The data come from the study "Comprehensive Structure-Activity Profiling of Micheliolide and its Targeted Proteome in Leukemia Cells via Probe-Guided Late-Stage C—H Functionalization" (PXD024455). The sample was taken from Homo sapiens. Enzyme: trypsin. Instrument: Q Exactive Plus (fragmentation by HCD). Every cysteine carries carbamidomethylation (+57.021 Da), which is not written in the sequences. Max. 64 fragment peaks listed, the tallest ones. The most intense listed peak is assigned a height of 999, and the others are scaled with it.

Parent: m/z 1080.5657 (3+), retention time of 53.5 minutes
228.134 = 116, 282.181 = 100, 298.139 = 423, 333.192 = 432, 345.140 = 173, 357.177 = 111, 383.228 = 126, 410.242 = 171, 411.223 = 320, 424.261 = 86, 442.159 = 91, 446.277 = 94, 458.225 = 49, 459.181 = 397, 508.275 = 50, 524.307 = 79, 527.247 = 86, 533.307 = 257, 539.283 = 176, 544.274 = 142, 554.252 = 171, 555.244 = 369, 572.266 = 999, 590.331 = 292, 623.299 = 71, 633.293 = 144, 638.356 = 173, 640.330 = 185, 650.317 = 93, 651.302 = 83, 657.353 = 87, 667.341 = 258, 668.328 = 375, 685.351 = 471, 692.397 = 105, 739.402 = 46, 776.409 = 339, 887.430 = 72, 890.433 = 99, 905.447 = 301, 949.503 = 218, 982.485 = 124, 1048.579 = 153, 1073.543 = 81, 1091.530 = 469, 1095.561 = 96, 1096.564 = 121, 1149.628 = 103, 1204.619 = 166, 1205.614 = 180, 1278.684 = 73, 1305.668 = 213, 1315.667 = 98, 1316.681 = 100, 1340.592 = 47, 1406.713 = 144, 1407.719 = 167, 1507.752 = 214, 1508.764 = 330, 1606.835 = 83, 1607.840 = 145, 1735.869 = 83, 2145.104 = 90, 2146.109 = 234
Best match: NTENIIPAEIPLAQEVTTTLWEWGSIWK, 90%
PTMs: none
Precursor mass error: +6.2 ppm
Matched intensity: 79%
Backbone bonds with an ion: 19 of 27
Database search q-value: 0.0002
Order not shown by the fragments: N1-E3, P7-E9, P11-Q14, W27-K28
Ion assignments:
228.134 = 116 int. NI, 282.181 = 100 int. IPA, 298.139 = 423 int. PAE, 333.192 = 432 y2+, 345.140 = 173 b3+, 357.177 = 111 int. ENI, 383.228 = 126 ?, 410.242 = 171 int. PLAQ, 411.223 = 320 int. IPAE, 424.261 = 86 ?, 442.159 = 91 b4-NH3+, 446.277 = 94 y3+, 458.225 = 49 int. TENI, 459.181 = 397 b4+, 508.275 = 50 int. PAEIP, 524.307 = 79 ?, 527.247 = 86 ?, 533.307 = 257 y4+, 539.283 = 176 int. PLAQE, 544.274 = 142 a5+, 554.252 = 171 b5-H2O+, 555.244 = 369 b5-NH3+, 572.266 = 999 b5+, 590.331 = 292 y5+, 623.299 = 71 ?, 633.293 = 144 ?, 638.356 = 173 ?, 640.330 = 185 ?, 650.317 = 93 ?, 651.302 = 83 ?, 657.353 = 87 a6+, 667.341 = 258 b6-H2O+, 668.328 = 375 b6-NH3+, 685.351 = 471 b6+, 692.397 = 105 ?, 739.402 = 46 ?, 776.409 = 339 y6+, 887.430 = 72 y7-H2O+, 890.433 = 99 ?, 905.447 = 301 y7+, 949.503 = 218 ?, 982.485 = 124 b9+, 1048.579 = 153 ?, 1073.543 = 81 ?, 1091.530 = 469 y8+, 1095.561 = 96 b10+, 1096.564 = 121 b10+ isotope, 1149.628 = 103 ?, 1204.619 = 166 y9+, 1205.614 = 180 y9+ isotope, 1278.684 = 73 ?, 1305.668 = 213 y10+, 1315.667 = 98 ?, 1316.681 = 100 ?, 1340.592 = 47 ?, 1406.713 = 144 y11+, 1407.719 = 167 y11+ isotope, 1507.752 = 214 y12+, 1508.764 = 330 y12+ isotope, 1606.835 = 83 y13+, 1607.840 = 145 y13+ isotope, 1735.869 = 83 y14+, 2145.104 = 90 y18+, 2146.109 = 234 ?